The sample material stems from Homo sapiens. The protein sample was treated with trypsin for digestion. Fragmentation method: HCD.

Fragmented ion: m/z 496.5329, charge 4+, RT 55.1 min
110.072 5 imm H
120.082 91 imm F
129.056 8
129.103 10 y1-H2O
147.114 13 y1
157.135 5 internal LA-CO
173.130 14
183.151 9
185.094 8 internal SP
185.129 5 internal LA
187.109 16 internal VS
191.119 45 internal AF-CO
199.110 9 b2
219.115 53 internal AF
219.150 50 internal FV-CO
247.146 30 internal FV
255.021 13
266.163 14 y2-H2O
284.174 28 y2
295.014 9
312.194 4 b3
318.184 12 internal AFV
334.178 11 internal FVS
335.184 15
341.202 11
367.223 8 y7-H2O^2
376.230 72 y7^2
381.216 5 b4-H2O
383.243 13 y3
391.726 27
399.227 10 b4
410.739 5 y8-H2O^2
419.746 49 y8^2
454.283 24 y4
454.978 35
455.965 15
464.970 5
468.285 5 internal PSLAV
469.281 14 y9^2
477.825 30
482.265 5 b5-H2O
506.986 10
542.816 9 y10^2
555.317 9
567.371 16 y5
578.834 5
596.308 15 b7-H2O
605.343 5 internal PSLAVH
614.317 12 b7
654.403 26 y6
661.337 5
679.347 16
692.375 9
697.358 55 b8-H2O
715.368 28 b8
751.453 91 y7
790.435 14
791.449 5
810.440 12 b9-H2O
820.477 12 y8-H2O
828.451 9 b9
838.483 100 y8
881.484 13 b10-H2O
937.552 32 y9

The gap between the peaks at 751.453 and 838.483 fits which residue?
They sit 87.030 apart, and that matches serine (S) (residue mass 87.032).

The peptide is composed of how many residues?
20 residues.

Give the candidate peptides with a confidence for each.
TPLSTGGTLAFVSPSLAVHK
How sure: confident, 99%

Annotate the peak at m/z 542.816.
m/z 542.816 is labelled y10^2, which refers to the last 10 residues (FVSPSLAVHK), charge 2+.

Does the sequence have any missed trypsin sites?
Zero missed sites.

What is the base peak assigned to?
m/z 838.483 is assigned as y8, that is, the last 8 residues (SPSLAVHK), charge 1+.

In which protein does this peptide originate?
Transcriptional repressor p66-alpha (GATAD2A, Q86YP4), residues 586 to 605.